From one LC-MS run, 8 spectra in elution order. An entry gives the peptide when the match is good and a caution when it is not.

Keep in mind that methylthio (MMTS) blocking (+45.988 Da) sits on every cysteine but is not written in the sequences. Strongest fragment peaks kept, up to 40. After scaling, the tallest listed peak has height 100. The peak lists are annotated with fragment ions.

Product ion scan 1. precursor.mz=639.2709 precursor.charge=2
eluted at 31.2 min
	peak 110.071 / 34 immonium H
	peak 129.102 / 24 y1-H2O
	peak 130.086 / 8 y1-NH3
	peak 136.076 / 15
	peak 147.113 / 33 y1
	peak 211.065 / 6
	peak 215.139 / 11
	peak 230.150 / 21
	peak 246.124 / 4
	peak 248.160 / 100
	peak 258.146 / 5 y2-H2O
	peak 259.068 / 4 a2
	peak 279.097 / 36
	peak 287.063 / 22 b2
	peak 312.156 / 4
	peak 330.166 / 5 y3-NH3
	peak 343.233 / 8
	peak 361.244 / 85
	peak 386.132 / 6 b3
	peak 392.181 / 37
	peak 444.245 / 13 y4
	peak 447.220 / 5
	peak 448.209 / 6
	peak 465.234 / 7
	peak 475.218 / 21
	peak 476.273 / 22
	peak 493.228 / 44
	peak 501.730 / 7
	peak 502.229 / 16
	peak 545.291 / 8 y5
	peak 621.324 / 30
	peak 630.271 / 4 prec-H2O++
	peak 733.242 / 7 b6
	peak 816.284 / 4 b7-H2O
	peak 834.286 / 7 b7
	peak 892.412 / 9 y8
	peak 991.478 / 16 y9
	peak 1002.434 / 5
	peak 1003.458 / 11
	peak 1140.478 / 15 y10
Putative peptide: HCVTMDTPAEK
Match confidence: firm
Runners-up: none in contention
Mods: only the fixed ones | Intensity explained: 31%

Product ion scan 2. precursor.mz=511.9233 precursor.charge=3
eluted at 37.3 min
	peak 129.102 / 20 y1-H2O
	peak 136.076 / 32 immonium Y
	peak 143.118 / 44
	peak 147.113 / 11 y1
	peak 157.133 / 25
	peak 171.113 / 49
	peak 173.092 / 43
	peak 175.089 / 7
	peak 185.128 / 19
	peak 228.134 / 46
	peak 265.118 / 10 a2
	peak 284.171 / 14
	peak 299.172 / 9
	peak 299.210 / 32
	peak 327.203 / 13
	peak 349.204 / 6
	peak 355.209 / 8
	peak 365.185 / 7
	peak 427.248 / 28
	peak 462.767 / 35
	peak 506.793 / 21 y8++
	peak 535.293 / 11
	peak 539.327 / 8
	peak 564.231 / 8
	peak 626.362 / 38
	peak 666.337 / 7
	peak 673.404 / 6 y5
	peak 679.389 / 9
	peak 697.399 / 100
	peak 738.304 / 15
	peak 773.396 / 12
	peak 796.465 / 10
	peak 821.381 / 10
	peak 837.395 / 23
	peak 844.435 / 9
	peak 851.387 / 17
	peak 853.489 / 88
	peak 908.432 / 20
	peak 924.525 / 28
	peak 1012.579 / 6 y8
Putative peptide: YENDPELEQIRK
Match confidence: good
Runners-up: none in contention
Mods: none | Intensity explained: 12%
Probable co-eluting peptide: IAGNMGLAM[Oxidation]K [z=2] - b2 185.128, y3 365.185, y5 535.293, y8 837.395, y9 908.432

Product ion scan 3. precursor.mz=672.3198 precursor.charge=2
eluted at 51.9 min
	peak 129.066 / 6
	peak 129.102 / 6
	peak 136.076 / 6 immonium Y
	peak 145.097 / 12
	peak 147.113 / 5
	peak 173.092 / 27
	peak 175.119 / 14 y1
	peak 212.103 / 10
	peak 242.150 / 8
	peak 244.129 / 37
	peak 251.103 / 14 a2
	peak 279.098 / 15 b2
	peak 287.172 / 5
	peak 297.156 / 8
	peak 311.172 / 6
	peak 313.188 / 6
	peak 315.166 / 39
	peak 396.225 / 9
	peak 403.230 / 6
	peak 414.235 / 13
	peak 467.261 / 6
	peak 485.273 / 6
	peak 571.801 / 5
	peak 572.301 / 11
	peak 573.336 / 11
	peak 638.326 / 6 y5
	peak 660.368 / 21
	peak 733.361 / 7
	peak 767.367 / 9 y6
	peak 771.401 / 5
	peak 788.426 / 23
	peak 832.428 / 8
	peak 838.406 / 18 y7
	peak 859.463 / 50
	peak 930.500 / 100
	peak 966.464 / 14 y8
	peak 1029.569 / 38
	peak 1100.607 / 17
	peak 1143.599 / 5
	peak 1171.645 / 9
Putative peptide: DYVQAETSFQR
Match confidence: firm
Runners-up: none in contention
Mods: none | Intensity explained: 15%
Probable co-eluting peptide: TAAAVAAQSGILDR [z=2] - b2 173.092, b3 244.129, b4 315.166, y3 403.230, b5 414.235, b6 485.273, y5 573.336, y6 660.368, b9 771.401, y7 788.426, y8 859.463, y9 930.500, y10 1029.569, y11 1100.607, y12 1171.645

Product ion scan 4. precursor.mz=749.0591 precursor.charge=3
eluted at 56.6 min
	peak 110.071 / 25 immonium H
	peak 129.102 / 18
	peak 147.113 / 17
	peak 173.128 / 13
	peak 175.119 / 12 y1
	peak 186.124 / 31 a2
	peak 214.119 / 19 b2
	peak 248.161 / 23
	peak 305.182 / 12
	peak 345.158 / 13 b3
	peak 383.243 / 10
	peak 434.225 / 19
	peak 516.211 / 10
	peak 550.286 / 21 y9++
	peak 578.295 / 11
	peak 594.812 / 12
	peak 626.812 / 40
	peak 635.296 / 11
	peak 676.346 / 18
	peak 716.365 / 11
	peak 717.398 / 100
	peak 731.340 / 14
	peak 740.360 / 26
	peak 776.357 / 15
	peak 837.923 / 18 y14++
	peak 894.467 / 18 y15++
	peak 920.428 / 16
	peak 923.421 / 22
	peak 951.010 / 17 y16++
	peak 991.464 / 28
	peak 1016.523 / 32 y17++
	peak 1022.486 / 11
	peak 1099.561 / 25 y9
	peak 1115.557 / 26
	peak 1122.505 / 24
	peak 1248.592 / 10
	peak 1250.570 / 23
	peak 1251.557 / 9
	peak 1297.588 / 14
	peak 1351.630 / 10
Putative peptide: NVMLLSTIHHDQPMKPLDR
Match confidence: good
Runners-up: none in contention
Mods: none | Intensity explained: 29%

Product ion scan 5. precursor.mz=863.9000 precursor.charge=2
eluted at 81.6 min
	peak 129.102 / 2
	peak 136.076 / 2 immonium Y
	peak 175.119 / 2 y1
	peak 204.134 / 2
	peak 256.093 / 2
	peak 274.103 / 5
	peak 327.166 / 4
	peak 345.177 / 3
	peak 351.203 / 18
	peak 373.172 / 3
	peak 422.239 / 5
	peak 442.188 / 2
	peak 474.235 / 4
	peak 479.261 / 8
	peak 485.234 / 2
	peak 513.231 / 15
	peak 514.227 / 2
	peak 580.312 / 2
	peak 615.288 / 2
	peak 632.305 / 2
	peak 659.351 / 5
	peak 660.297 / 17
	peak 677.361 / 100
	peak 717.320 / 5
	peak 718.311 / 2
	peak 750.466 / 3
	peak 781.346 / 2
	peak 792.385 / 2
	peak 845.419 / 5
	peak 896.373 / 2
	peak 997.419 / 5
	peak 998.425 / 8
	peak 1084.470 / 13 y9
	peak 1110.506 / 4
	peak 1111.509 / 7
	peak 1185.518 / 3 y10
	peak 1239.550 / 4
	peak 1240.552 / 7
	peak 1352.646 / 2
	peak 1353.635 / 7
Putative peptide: VDVDLTPGSFDDQYR
Match confidence: tentative
Runners-up: none in contention

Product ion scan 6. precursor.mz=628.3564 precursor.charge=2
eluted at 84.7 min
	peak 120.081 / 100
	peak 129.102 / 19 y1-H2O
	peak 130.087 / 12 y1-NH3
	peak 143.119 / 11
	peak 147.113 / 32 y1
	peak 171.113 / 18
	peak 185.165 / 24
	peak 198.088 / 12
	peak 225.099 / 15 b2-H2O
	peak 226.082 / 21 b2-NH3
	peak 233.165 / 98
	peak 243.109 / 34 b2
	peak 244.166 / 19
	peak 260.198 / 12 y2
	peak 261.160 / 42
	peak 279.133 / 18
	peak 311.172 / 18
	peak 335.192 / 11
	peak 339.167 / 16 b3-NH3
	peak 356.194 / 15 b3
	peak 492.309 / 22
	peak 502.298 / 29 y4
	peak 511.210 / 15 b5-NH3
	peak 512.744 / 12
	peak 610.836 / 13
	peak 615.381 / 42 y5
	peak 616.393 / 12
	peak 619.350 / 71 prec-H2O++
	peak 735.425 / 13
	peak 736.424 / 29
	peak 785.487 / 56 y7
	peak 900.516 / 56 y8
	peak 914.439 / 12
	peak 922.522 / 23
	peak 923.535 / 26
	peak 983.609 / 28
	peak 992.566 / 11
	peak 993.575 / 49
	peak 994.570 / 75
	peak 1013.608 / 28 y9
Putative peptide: QNLDGLLNQLK
Match confidence: firm
Runners-up: none in contention
Mods: none | Intensity explained: 41%

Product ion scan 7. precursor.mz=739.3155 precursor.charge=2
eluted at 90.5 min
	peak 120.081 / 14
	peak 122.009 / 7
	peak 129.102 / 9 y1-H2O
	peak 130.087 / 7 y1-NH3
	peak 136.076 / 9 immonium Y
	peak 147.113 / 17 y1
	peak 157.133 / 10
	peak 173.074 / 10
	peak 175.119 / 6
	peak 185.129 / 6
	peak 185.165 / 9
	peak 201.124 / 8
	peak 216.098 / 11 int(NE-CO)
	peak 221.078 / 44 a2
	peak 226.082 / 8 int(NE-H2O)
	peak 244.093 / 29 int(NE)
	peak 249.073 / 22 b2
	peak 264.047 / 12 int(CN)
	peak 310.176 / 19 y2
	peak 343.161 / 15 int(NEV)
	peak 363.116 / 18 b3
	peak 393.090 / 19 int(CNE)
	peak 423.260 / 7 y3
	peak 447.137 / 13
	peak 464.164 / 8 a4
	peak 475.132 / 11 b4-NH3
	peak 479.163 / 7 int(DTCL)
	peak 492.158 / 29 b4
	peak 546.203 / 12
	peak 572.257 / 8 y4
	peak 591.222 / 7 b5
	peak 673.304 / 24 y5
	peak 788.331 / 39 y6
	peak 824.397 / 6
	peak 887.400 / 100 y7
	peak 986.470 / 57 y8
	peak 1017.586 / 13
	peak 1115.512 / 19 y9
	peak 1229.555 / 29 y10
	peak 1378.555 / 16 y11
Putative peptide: VCNEVVDTCLYK
Match confidence: firm
Runners-up: none in contention
Mods: only the fixed ones | Intensity explained: 84%

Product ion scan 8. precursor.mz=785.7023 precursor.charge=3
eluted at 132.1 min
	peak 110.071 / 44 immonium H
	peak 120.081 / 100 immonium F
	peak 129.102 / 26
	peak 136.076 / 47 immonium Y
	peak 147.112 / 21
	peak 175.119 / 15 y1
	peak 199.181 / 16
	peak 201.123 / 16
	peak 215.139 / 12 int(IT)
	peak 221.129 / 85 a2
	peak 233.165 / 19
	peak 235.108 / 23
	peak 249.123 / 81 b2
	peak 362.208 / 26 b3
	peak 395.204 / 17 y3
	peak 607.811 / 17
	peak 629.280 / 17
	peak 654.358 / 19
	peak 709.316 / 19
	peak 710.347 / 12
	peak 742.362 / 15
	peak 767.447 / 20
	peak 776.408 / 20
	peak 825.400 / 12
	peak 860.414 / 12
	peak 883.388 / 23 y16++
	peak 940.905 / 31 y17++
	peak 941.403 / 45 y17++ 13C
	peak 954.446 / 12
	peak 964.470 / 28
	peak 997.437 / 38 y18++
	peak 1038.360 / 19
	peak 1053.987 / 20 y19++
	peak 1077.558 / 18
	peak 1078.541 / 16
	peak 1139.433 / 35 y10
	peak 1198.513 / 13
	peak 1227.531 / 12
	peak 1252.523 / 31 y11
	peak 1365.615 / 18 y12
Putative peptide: TFLLDGDEVIITGHCQGDGYR
Match confidence: good
Runners-up: none in contention
Mods: only the fixed ones | Intensity explained: 63%

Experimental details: The sample was sourced from Rattus norvegicus. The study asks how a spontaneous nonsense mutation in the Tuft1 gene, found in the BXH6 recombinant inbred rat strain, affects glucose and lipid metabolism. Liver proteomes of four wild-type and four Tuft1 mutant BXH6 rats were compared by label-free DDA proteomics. The sample: strain: BXH6 recombinant inbred; material: liver; genotype: wild type. Proteolytic enzyme: trypsin. Recorded with HCD fragmentation (instrument: Orbitrap Exploris 480).